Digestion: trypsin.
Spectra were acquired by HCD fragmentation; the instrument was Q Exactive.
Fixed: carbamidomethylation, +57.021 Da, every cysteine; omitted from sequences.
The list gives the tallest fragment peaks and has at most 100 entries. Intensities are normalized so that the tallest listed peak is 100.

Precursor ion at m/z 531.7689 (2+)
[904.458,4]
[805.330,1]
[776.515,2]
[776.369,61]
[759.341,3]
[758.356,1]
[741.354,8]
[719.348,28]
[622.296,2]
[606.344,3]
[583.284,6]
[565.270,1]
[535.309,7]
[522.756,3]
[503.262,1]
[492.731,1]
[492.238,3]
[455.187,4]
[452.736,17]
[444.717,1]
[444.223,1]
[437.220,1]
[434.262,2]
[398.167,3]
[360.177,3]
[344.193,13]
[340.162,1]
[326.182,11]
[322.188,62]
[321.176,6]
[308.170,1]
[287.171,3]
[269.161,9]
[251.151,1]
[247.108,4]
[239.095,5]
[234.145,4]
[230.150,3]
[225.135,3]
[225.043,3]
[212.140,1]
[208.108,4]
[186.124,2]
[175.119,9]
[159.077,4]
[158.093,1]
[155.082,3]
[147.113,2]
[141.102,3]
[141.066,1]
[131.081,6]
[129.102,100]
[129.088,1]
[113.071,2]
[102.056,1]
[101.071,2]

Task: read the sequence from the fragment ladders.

For precursor m/z 531.7689 and charge 2+: neutral mass 1061.523 Da.

y ladder (C-terminus first), start = water + proton (19.018):
y1 175.119: +156.101 = R
y2 322.188: +147.069 = F
y3 437.220: +115.032 = D
y4 565.270: +128.050 = Q
y5 622.296: +57.026 = G
y6 719.348: +97.052 = P
y7 776.369: +57.021 = G
y8 904.458: +128.089 = K
The whole peptide (MH+) lies 158.07 above the last y ion, matching a gap, perhaps A + S, or G + T

b ladder from the N-terminus, baseline proton = 1.007:
b2 159.077: +158.070 = a gap, perhaps A + S, or G + T
b3 287.171: +128.094 = K
b4 344.193: +57.022 = G
b 741.354: +397.161 = a gap (residues unknown)
(MH+ - H2O) less the final b ion: 303.17 = a gap, perhaps F + R

Partial sequence: {158.070}KGPGQDFR.

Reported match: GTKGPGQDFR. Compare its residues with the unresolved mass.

158.070 Da is GT, whose residues add up to 158.069.
Whole peptide: calculated 1061.525 Da, measured 1061.523.

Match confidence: confident, 99%
Ion assignments:
- y1, 175.119
- y2, 322.188
- y3, 437.220
- y4, 565.270
- y5, 622.296
- y6, 719.348
- y6^2+, 360.177
- y7, 776.369
- y8, 904.458
- y8^2+, 452.736
- y9^2+, 503.262
- b2, 159.077
- b3, 287.171
- b4, 344.193
- b8, 741.354
- b9^2+, 444.717
- y1-NH3, 158.093
- y7-H2O, 758.356
- y7-NH3, 759.341
- y8-NH3^2+, 444.223
- b2-H2O, 141.066
- b3-H2O, 269.161
- b4-H2O, 326.182
- a2, 131.081
- int. GP, 155.082
- int. KG, 186.124
- int. TK-H2O, 212.140
- int. TK, 230.150
- int. GPGQ, 340.162
- int. PGQD, 398.167
- Q immonium, 101.071